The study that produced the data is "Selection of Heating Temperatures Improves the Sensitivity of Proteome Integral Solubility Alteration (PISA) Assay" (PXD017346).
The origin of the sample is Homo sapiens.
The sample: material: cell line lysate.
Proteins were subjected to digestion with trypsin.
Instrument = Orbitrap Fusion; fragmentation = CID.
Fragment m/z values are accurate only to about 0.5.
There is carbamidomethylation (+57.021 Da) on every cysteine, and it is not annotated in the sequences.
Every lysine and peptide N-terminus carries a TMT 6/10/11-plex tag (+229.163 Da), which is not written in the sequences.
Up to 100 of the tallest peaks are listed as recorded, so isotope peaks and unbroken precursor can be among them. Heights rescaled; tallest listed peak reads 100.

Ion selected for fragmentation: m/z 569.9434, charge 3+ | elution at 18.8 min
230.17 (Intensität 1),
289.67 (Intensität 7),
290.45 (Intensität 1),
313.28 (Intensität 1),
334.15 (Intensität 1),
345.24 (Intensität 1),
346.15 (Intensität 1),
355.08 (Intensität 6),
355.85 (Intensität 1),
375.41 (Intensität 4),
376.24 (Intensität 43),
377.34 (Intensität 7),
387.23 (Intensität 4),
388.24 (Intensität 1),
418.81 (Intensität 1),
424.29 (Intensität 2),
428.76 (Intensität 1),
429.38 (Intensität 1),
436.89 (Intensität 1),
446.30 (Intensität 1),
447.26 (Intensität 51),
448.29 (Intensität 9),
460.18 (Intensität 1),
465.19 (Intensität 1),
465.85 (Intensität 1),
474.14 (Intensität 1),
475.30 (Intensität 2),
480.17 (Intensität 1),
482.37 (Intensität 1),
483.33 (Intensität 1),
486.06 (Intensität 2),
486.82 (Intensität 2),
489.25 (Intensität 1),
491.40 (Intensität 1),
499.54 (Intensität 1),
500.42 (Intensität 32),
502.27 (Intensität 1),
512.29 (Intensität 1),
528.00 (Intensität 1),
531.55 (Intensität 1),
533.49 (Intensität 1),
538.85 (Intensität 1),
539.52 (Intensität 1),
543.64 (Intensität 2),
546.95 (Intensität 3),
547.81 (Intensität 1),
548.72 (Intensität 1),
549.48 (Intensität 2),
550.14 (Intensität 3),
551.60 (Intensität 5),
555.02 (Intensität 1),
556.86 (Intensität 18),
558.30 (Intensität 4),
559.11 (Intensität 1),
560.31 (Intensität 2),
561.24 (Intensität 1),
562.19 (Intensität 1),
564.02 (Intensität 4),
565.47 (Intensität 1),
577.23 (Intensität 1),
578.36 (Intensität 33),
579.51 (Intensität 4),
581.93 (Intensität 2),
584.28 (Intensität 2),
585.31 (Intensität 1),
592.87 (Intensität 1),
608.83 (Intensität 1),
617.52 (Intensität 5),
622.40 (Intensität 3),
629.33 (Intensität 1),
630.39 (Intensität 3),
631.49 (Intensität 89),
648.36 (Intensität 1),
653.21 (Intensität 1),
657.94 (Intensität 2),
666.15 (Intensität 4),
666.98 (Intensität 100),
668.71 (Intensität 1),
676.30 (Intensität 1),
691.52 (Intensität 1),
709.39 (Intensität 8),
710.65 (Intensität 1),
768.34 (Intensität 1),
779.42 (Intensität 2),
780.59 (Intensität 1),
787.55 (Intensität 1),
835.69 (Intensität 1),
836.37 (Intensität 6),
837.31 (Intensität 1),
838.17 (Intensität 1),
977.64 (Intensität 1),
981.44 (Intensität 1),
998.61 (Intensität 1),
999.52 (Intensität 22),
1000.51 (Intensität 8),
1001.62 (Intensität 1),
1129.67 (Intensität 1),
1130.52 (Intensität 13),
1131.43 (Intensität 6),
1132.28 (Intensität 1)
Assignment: DN(+0.98)STMGYMMAK, fairly confident
PTMs: deamidation on N2 | Calculated mass: 1706.8083 Da | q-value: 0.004 | Observed mass: 1706.808 Da | Order not shown by the fragments: D1-M5
Fragment ions: 289.67 -> y3²⁺ | 376.24 -> y1 | 377.34 -> y1 isotope | 447.26 -> y2 | 448.29 -> y2 isotope | 500.42 -> b7²⁺ | 556.86 -> b8-H2O²⁺ | 560.31 -> y3-H2O | 561.24 -> y3-H2O isotope | 564.02 -> prec-H2O³⁺ | 578.36 -> y3 | 579.51 -> y3 isotope | 622.40 -> b9-H2O²⁺ | 630.39 -> b4-H2O | 631.49 -> b9²⁺ | 666.98 -> b10²⁺ | 709.39 -> y4 | 779.42 -> b5 | 780.59 -> b5 isotope | 836.37 -> b6 | 837.31 -> b6 isotope | 999.52 -> b7 | 1000.51 -> b7 isotope | 1130.52 -> b8 | 1131.43 -> b8 isotope